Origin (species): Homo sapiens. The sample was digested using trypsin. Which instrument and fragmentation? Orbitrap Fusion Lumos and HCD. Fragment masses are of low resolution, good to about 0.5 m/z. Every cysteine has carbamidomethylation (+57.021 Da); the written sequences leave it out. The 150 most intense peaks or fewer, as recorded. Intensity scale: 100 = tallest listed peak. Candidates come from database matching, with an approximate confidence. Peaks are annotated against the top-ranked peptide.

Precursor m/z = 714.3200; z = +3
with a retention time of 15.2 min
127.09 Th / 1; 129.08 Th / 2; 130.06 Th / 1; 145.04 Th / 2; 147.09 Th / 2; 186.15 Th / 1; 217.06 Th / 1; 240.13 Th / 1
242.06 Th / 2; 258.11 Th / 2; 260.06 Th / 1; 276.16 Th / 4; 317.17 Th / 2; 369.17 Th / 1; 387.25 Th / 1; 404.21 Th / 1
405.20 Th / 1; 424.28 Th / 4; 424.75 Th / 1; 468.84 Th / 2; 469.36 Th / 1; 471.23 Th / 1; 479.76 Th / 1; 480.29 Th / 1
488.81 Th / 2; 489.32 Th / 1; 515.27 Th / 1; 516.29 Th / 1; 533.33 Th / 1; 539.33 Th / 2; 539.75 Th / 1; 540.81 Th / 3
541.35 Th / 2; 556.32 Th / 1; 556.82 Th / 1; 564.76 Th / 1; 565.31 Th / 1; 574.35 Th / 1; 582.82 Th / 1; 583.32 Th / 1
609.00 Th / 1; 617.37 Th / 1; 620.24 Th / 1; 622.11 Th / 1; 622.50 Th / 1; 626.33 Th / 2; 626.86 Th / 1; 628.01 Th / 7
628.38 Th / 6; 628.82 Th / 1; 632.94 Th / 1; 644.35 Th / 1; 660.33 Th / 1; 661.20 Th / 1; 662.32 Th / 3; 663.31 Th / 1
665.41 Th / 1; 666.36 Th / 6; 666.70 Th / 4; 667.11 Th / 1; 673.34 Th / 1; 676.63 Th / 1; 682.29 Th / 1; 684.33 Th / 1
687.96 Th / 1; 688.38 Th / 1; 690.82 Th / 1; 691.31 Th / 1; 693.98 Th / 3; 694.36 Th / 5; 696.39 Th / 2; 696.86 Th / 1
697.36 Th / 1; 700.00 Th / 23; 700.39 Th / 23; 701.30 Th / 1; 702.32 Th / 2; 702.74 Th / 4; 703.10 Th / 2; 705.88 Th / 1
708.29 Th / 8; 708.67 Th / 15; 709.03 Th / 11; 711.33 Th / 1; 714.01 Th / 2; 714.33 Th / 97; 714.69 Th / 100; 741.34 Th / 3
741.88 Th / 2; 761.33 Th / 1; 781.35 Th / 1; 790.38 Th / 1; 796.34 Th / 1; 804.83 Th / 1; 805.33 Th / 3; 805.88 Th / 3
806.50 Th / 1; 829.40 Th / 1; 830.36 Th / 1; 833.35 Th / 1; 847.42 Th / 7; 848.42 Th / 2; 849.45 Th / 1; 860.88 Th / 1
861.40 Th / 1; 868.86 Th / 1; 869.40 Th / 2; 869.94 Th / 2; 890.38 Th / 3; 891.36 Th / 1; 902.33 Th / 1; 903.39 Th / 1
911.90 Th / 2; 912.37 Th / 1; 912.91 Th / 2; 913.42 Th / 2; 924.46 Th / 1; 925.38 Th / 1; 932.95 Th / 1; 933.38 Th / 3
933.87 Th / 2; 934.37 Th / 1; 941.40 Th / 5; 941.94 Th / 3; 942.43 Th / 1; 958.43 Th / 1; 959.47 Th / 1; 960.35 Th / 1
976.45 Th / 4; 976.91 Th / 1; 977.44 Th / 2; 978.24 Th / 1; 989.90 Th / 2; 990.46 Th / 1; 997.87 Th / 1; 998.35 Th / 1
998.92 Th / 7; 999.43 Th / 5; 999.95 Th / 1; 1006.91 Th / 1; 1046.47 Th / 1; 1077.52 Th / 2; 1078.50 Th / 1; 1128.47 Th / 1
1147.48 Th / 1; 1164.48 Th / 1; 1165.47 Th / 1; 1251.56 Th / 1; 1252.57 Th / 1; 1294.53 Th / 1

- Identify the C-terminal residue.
  Lysine, written K.

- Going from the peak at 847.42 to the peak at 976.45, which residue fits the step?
  They sit 129.03 apart, and that matches glutamate (E) (residue mass 129.04).

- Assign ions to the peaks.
  129.08 -> y1-H2O; 145.04 -> b1; 147.09 -> y1; 242.06 -> b2-H2O; 258.11 -> y2-H2O; 260.06 -> b2; 276.16 -> y2; 317.17 -> b3; 404.21 -> b4; 424.28 -> y7^2+; 626.33 -> y11^2+; 628.01 -> y17^3+; 660.33 -> b6; 662.32 -> y5; 663.31 -> y5 isotope; 666.70 -> y18^3+; 690.82 -> y12^2+; 708.67 -> prec-H2O^3+; 741.34 -> y13^2+; 761.33 -> b7; 790.38 -> y6; 805.88 -> y14^2+; 829.40 -> y7-H2O; 847.42 -> y7; 848.42 -> y7 isotope; 890.38 -> b8; 891.36 -> b8 isotope; 912.91 -> y16^2+; 933.38 -> b17^2+; 941.40 -> y17^2+; 958.43 -> y8-H2O; 976.45 -> y8; 998.92 -> y18^2+; 1077.52 -> y9; 1078.50 -> y9 isotope; 1164.48 -> y10; 1251.56 -> y11; 1252.57 -> y11 isotope; 1294.53 -> b12

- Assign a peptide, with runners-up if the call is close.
    [Carbamyl]-TDGSQKTESSTEGKEQEEK	0.85

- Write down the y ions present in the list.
  y1, y2, y5, y6, y7, y8, y9, y10, y11, y12, y13, y14, y16, y17 and y18.

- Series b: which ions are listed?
  b1, b2, b3, b4, b6, b7, b8, b12 and b17.

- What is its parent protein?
  Matrin-3 (MATR3, P43243), residues 612 to 630.

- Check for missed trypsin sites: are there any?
  The missed-cleavage count is 2, with no cut after K6 and K14.